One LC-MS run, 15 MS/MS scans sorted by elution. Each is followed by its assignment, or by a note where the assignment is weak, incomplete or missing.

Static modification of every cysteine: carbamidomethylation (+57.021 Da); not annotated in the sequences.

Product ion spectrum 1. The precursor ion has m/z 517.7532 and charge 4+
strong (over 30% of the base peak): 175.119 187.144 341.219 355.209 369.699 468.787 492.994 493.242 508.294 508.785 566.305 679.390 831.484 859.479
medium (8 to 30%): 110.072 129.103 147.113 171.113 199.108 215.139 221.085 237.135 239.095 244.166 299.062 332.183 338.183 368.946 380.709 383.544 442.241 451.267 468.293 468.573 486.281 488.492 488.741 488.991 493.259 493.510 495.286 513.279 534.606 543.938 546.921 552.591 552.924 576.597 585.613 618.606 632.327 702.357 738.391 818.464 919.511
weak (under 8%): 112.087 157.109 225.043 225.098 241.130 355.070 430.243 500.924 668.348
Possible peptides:
1) RRPTDEKPPADAS(ph)PEPPK: 0.90
Formula: C85H139N26O32P | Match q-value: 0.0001 | From protein: Paired amphipathic helix protein Sin3b (Sin3b, Q62141)
Assigned peaks:
112.087	immonium R-NH3
129.103	y1-H2O
147.113	y1
157.109	b2++
171.113	y3++
244.166	y2
341.219	y3
383.544	b10+++
442.241	b7++
493.259	precursor-H3PO4++++
493.510	precursor-H3PO4++++ isotope
566.305	b10-NH3++
576.597	b15+++
632.327	b11++
702.357	b13-H3PO4++

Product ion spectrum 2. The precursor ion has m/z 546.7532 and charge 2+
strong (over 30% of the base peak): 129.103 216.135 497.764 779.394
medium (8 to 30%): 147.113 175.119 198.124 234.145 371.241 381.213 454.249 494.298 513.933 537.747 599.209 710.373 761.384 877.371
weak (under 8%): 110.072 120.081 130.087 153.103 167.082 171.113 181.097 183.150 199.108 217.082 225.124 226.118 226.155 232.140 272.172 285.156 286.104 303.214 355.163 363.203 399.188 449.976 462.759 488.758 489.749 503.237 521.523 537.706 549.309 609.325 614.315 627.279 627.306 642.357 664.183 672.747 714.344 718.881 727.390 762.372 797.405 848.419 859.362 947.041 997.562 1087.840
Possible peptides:
1) SKS(ph)TDIFSK: 0.99
Formula: C44H74N11O19P | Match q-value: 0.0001 | From protein: Protein NEDD1 (Nedd1, P33215)
Assigned peaks:
120.081	immonium F
129.103	y1-H2O
130.087	y1-NH3
147.113	y1
198.124	b2-H2O
199.108	b2-NH3
216.135	b2
217.082	int. TD
234.145	y2
285.156	b3-H3PO4
363.203	y3-H2O
381.213	y3
454.249	y8-H3PO4++
494.298	y4
497.764	precursor-H3PO4++
503.237	y8++
537.747	precursor-H2O++
599.209	b5
609.325	y5
614.315	b6-H3PO4
710.373	y6
761.384	b7-H3PO4
779.394	y7-H3PO4
848.419	b8-H3PO4
859.362	b7
877.371	y7

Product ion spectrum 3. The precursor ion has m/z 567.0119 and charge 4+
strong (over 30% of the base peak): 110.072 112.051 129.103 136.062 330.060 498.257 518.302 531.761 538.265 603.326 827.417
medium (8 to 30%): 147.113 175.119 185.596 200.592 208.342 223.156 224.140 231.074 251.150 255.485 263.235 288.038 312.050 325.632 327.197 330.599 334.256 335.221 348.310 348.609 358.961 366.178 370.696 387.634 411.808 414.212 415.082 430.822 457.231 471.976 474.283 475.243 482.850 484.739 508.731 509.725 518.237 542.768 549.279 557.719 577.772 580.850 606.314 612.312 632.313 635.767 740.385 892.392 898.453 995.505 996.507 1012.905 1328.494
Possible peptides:
1) HISHQTS(ph)VNADPASHEIWR: 0.70
2) HISHQT(ph)SVNADPASHEIWR: 0.25
From protein: Sphingomyelin phosphodiesterase 4 (Smpd4, Q6ZPR5)
Assigned peaks for the leading candidate:
110.072	immonium H
175.119	y1
223.156	a2
251.150	b2
370.696	y5++
414.212	y6++
457.231	b4-H2O
474.283	y3
475.243	b4
498.257	y8++
603.326	y4
635.767	b11++
740.385	y5
827.417	y6
898.453	y7
995.505	y8
996.507	y8 isotope

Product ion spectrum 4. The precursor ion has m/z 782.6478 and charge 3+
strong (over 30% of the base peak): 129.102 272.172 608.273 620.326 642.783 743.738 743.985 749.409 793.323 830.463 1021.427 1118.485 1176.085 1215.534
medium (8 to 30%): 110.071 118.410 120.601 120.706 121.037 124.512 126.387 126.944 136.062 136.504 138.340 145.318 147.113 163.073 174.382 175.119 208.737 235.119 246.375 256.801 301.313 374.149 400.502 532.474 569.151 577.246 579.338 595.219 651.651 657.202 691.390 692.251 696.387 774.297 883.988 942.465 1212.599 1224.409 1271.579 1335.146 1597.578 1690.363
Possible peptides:
1) GCGVKT(ph)PPSS(ph)PPEVSEDEDAK: 0.85
2) something unlisted: 0.15
Formula: C90H146N24O43P2S
Assigned peaks:
129.102	y1-H2O
147.113	y1
374.149	b4
577.246	y5
608.273	y11++
642.783	y12-H3PO4++
793.323	y7
1021.427	y9
1118.485	y10
1215.534	y11

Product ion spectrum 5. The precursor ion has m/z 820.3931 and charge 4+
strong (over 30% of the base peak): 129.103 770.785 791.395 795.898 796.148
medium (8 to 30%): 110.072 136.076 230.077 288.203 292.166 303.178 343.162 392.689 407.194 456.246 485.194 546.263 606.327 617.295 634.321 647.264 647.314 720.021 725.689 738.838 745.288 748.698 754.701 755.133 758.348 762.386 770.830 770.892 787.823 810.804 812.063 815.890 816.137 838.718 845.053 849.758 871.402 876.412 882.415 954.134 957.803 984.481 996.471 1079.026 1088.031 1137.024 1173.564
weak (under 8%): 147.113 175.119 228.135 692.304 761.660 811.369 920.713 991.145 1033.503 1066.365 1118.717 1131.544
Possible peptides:
1) YKDNIIATSPVDSNHQQATLLSHTSSS(ph)QR: 0.50
2) YKDNIIATSPVDSNHQQATLLSHTSS(ph)SQR: 0.20
3) YKDNIIATSPVDSNHQQATLLSHTS(ph)SSQR: 0.15
4) something unlisted: 0.15
From protein: Astrotactin-1 (Astn1, Q61137)
Assigned peaks for the leading candidate:
110.072	immonium H
136.076	immonium Y
175.119	y1
228.135	int. NI
230.077	int. DN
292.166	b2
303.178	y2
343.162	int. DNI
392.689	y7-H3PO4++
407.194	b3
456.246	int. DNII
485.194	y8++
546.263	y5-H3PO4
606.327	a5
617.295	b5-NH3
634.321	b5
647.314	y6-H3PO4
745.288	y6
758.348	y20+++
795.898	precursor-H3PO4++++
796.148	precursor-H3PO4++++ isotope
815.890	precursor-H2O++++
816.137	precursor-NH3++++
871.402	y8-H3PO4
882.415	y24+++
984.481	y9-H3PO4
996.471	y27+++
1033.503	b19-H2O++
1088.031	y20-H3PO4++
1131.544	y21-H3PO4++
1137.024	y20++

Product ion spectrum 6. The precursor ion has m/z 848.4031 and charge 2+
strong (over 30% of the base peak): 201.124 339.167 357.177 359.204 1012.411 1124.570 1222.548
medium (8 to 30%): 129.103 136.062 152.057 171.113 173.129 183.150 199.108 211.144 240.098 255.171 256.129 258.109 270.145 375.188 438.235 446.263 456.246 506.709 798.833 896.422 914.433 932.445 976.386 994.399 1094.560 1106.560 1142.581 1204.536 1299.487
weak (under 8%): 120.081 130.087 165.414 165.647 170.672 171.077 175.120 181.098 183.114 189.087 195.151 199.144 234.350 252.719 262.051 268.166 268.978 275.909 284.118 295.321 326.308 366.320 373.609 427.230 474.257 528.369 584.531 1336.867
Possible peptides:
1) VTSSVPLPSGGTSS(ph)PSR: 0.70
2) VTSSVPLPSGGTS(ph)SPSR: 0.05
3) VTSSVPLPSGGT(ph)SSPSR: 0.05
4) something unlisted: 0.20
From protein: Sorting nexin-17 (Snx17, Q8BVL3)
Assigned peaks for the leading candidate:
171.077	int. TS-H2O
173.129	a2
175.120	y1
183.114	b2-H2O
183.150	int. PL-CO
189.087	int. TS
201.124	b2
211.144	int. PL
270.145	b3-H2O
357.177	b4-H2O
359.204	y3
375.188	b4
446.263	a5
456.246	b5-H2O
474.257	b5
506.709	y10++
914.433	y10-H3PO4
994.399	y10-H2O
1012.411	y10
1124.570	y12-H3PO4
1204.536	y12-H2O
1222.548	y12

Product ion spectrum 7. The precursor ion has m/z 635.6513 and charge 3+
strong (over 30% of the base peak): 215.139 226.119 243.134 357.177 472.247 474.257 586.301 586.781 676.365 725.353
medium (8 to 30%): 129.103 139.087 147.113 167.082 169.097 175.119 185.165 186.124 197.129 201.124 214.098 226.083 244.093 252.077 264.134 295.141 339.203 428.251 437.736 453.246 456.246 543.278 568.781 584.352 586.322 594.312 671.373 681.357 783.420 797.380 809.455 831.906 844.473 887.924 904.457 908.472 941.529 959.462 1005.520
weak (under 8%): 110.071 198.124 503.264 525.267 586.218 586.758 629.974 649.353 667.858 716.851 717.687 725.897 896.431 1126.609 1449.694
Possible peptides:
1) LENVPQLNLDKS(ph)PTEK: 0.99
Formula: C79H134N21O31P | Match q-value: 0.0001 | From protein: Poly(ADP-ribose) glycohydrolase (Parg, O88622)
Assigned peaks:
129.103	y1-H2O
147.113	y1
197.129	int. VP
198.124	int. PQ-CO
215.139	a2
226.083	int. EN-H2O
226.119	int. PQ
243.134	b2
244.093	int. EN
339.203	int. PQL
357.177	b3
428.251	a4
453.246	int. PQLN
456.246	b4
474.257	y4
543.278	y5-H3PO4
629.974	precursor-NH3+++
671.373	y6-H3PO4
676.365	y12-H3PO4++
681.357	b6
725.353	y12++
725.897	y13-H3PO4++
831.906	y14++
887.924	y15-NH3++
896.431	y15++
1126.609	y10-H3PO4
1449.694	y12

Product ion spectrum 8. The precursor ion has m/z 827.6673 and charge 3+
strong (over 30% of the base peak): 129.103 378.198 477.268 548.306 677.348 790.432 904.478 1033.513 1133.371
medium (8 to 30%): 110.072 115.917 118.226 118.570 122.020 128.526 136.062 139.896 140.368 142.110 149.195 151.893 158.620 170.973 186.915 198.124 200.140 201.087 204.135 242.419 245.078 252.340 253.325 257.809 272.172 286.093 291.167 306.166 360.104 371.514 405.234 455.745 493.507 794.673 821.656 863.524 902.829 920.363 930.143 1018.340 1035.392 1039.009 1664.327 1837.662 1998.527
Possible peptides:
1) S(ph)KFDSDEEDEDAENLEAVSSGK: 0.80
2) SKFDS(ph)DEEDEDAENLEAVSSGK: 0.20
From protein: Arginine/serine-rich protein PNISR (Pnisr, A2AJT4)
Assigned peaks for the leading candidate:
129.103	y1-H2O
198.124	b2-H3PO4
201.087	int. AE
204.135	y2
245.078	int. DE
291.167	y3
360.104	int. DED
378.198	y4
477.268	y5
548.306	y6
677.348	y7
790.432	y8
902.829	b15++
904.478	y9
920.363	b8-H3PO4
1018.340	b8
1033.513	y10
1035.392	b9-H3PO4
1133.371	b9

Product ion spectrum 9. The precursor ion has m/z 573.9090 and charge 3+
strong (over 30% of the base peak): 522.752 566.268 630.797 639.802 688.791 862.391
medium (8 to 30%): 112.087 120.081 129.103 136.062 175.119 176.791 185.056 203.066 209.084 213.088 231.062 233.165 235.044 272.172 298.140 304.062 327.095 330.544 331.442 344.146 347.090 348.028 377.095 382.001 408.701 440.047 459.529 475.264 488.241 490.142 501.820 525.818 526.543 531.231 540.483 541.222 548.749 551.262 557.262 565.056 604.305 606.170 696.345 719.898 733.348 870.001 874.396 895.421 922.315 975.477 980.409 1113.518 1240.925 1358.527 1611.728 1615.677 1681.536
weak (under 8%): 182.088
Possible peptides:
1) DDIFSS(ph)LEEEGKDR: 0.90
2) DDIFS(ph)SLEEEGKDR: 0.10
Formula: C68H107N18O32P | From protein: Emerin (Emd, O08579)
Assigned peaks for the leading candidate:
112.087	immonium R-NH3
120.081	immonium F
175.119	y1
203.066	a2
231.062	b2
344.146	b3
459.529	y11+++
475.264	y4
488.241	y8++
522.752	y9-H3PO4++
566.268	y10-H3PO4++
604.305	y5
639.802	y11-H3PO4++
688.791	y11++
696.345	y12-H3PO4++
733.348	y6
862.391	y7
975.477	y8

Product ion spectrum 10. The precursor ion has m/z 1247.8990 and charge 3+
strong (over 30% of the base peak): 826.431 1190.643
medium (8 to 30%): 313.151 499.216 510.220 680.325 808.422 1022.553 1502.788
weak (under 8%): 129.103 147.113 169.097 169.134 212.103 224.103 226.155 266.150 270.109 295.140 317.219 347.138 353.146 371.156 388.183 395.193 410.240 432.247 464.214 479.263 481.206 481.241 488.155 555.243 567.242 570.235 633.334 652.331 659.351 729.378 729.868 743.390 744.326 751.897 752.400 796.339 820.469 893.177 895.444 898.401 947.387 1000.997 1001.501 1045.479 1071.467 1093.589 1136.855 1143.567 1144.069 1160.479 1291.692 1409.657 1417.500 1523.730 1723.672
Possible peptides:
1) MSQPGS(ph)PS(ph)PKTPTPSTPGDTQPNTPAPVPPAEDGIK: 0.35
2) MSQPGS(ph)PSPKT(ph)PTPSTPGDTQPNTPAPVPPAEDGIK: 0.20
3) MSQPGSPS(ph)PKT(ph)PTPSTPGDTQPNTPAPVPPAEDGIK: 0.15
4) MSQPGS(ph)PSPKTPT(ph)PSTPGDTQPNTPAPVPPAEDGIK: 0.05
5) something unlisted: 0.25
Assigned peaks for the leading candidate:
129.103	y1-H2O
147.113	y1
169.097	int. PA
212.103	int. PN
226.155	int. PK
266.150	int. PAP
270.109	int. PGD
295.140	int. SQP-H2O
313.151	int. SQP
317.219	y3
347.138	b3
371.156	int. TPGD
395.193	int. PPAE
432.247	y4
481.241	int. PNTPA
499.216	int. PGDTQ
510.220	int. PPAED
555.243	int. PSTPGD
567.242	int. PPAEDG
570.235	b6-H3PO4
729.378	y7
743.390	y15-NH3++
751.897	y15++
752.400	y15++ isotope
808.422	y8-H2O
826.431	y8
1000.997	y20++
1001.501	y20++ isotope
1022.553	y10
1071.467	b21-H3PO4++
1093.589	y11
1143.567	y23++
1144.069	y23++ isotope
1160.479	b11-H3PO4
1190.643	y12
1291.692	y13
1502.788	y15
1723.672	b16-H2O

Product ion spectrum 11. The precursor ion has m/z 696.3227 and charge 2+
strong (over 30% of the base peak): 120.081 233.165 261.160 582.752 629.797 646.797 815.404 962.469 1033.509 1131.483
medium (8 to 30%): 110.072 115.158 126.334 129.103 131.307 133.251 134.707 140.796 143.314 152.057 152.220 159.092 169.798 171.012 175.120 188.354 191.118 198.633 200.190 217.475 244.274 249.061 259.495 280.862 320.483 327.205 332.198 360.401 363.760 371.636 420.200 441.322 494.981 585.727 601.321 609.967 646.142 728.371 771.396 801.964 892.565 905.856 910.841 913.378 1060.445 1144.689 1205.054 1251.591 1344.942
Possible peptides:
1) FIAFSGEGQS(ph)LR: 0.85
2) something unlisted: 0.15
Formula: C59H91N16O21P | From protein: Ubiquitin recognition factor in ER-associated degradation protein 1 (Ufd1, P70362)
Assigned peaks:
120.081	immonium F
175.120	y1
233.165	a2
261.160	b2
332.198	b3
728.371	y7-H3PO4
815.404	y8-H3PO4
913.378	y8
962.469	y9-H3PO4
1033.509	y10-H3PO4
1060.445	y9
1131.483	y10

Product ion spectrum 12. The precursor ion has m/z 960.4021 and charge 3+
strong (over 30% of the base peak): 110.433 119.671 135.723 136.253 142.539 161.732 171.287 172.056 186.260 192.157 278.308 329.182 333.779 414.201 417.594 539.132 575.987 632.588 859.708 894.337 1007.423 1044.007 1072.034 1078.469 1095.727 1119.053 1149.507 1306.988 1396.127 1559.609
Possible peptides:
1) KDS(ph)LDLDVEAASS(ph)PAAAALEEDDSSGR: 0.30
2) KDSLDLDVEAAS(ph)S(ph)PAAAALEEDDSSGR: 0.20
3) KDS(ph)LDLDVEAAS(ph)SPAAAALEEDDSSGR: 0.10
4) something unlisted: 0.40
Assigned peaks for the leading candidate:
894.337	y8
1007.423	y9
1078.469	y10
1149.507	y11

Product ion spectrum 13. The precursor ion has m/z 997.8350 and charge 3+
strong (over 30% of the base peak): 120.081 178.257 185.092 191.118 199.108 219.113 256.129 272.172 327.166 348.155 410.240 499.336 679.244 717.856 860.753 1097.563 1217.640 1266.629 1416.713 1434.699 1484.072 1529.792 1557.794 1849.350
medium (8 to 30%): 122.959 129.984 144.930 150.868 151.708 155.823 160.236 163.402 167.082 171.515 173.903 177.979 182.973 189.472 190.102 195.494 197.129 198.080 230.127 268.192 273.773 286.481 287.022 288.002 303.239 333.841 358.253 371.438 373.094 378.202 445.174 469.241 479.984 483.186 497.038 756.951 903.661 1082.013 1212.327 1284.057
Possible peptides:
1) FAELPEFRPEEVLPSPTLQSLATS(ph)PR: 0.35
2) FAELPEFRPEEVLPSPTLQS(ph)LATSPR: 0.20
3) something unlisted: 0.45
Assigned peaks for the leading candidate:
120.081	immonium F
191.118	a2
219.113	b2
272.172	y2
348.155	b3
717.856	y13++
1217.640	b22-H2O++
1434.699	y13
1529.792	a13
1557.794	b13

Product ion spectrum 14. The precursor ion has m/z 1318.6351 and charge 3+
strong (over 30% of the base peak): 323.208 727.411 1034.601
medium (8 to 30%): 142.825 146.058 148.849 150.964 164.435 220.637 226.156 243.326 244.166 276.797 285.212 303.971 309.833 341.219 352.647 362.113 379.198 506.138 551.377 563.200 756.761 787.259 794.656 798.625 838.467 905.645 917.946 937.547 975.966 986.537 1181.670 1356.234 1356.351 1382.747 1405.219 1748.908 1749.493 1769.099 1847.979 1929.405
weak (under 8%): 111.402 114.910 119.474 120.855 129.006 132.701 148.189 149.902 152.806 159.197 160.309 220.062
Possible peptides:
1) FTSSQTQS(ph)PTPPKPPS(ph)PSFELGLSNFPPLPGAAGNLK: 0.20
2) FTSS(ph)QTQSPTPPKPPS(ph)PSFELGLSNFPPLPGAAGNLK: 0.05
3) FTS(ph)SQTQSPTPPKPPS(ph)PSFELGLSNFPPLPGAAGNLK: 0.05
4) FTSSQTQS(ph)PTPPKPPSPS(ph)FELGLSNFPPLPGAAGNLK: 0.05
5) something unlisted: 0.65
Assigned peaks for the leading candidate:
323.208	int. PPK
362.113	int. PPS(ph)
727.411	y8
937.547	y10
1034.601	y11
1181.670	y12
1356.234	y27-H3PO4++
1382.747	y14
1405.219	y27++

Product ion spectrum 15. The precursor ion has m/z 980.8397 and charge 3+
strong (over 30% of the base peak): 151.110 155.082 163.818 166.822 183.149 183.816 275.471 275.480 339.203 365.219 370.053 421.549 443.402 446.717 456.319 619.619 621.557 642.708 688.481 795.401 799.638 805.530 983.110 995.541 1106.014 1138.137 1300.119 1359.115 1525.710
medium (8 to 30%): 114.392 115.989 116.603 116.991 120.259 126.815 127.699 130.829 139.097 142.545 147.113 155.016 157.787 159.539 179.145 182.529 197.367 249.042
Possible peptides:
1) GPALELVDTVLNEPGPIQSSVNSS(ph)PVLK: 0.35
2) GPALELVDTVLNEPGPIQSS(ph)VNSSPVLK: 0.10
3) GPALELVDTVLNEPGPIQSSVNS(ph)SPVLK: 0.10
4) GPALELVDTVLNEPGPIQS(ph)SVNSSPVLK: 0.05
5) something unlisted: 0.40
Assigned peaks for the leading candidate:
147.113	y1
155.082	b2
339.203	b4
365.219	int. PGPI
456.319	y4
795.401	y15++
995.541	b10

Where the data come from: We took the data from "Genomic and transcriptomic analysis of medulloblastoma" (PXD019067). Species sampled: Mus musculus. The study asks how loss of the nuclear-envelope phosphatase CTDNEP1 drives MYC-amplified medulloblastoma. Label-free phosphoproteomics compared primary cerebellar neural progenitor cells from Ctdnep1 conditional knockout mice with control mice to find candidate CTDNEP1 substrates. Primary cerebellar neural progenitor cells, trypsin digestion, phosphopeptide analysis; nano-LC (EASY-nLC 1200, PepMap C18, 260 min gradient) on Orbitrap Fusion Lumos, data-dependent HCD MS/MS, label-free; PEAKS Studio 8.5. Peptides were generated by digestion with trypsin.